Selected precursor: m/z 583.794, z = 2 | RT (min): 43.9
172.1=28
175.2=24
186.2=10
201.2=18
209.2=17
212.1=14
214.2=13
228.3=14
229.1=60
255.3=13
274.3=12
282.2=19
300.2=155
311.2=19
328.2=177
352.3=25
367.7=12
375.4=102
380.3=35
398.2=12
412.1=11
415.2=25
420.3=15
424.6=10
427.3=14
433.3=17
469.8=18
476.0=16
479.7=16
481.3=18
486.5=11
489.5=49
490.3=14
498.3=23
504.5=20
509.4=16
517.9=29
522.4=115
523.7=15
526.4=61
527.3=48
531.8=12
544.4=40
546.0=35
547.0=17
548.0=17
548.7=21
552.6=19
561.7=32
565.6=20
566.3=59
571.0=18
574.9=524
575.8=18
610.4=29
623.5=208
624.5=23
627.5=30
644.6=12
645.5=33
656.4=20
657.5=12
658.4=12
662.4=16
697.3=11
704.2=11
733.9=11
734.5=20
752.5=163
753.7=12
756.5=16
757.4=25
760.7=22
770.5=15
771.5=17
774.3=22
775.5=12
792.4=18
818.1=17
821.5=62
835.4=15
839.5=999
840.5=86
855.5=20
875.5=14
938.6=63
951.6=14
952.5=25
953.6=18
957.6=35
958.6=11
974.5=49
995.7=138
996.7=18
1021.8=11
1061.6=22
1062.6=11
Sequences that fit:
1. [Carbamidomethyl]-GGGVSETFTVR [leaning, 65%]
2. another sequence or form [doubtful, 35%]
Neutral mass: 1165.573 Da
Labelled peaks:
172.1	b2
175.2	y1
229.1	b3
300.2	a4
328.2	b4
375.4	y3
415.2	b5
504.5	y4-H2O
522.4	y4
526.4	b6-H2O
544.4	b6
574.9	precursor-H2O++
623.5	y5
624.5	y5 13C
627.5	b7-H2O
645.5	b7
734.5	y6-H2O
752.5	y6
821.5	y7-H2O
839.5	y7
840.5	y7 13C
938.6	y8
974.5	b10-H2O
995.7	y9
996.7	y9 13C

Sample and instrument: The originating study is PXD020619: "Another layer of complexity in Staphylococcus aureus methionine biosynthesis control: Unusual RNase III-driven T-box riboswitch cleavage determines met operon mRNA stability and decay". Sample species: Staphylococcus aureus subsp. aureus str. Newman. The sample: strain: Newman; material: cells; medium: chemically defined medium without methionine; treatment: methionine addition after methionine deprivation; dose: 10 mM methionine; time: 60 min after methionine addition; method: Orbitrap Elite, label-free. Digestion enzyme: trypsin. Fragmentation by CID. Fragments were measured at unit resolution, so match them within 0.5 m/z.